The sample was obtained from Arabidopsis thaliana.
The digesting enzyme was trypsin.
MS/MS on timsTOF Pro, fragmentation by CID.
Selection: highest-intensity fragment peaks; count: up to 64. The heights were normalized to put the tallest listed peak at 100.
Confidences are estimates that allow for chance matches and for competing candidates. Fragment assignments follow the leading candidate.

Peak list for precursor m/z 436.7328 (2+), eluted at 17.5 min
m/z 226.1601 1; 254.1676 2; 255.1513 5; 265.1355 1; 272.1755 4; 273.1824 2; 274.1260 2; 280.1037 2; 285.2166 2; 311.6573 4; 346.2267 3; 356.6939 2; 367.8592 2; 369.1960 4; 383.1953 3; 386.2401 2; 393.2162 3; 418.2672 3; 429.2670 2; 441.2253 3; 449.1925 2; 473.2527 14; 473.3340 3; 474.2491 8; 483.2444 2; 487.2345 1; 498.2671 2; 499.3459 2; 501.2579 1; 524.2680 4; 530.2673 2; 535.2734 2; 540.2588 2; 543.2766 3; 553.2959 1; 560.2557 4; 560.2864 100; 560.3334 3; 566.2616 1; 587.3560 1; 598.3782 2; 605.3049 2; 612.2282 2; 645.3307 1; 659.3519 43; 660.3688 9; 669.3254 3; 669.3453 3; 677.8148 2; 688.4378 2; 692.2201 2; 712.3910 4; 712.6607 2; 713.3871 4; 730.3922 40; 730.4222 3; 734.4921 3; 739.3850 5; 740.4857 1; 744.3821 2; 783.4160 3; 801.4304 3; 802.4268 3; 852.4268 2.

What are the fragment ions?
272.18 [y(2)], 473.25 [y(4)], 560.29 [y(5)], 659.35 [y(6)], 730.39 [y(7)], 801.43 [y(8)], 255.15 [y(2)-NH3], 369.20 [y(3)-NH3], 356.69 [y(7)-H2O 2+], 783.42 [y(8)-H2O]

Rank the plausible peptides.
AAAVSSNPR
Reliability: 99%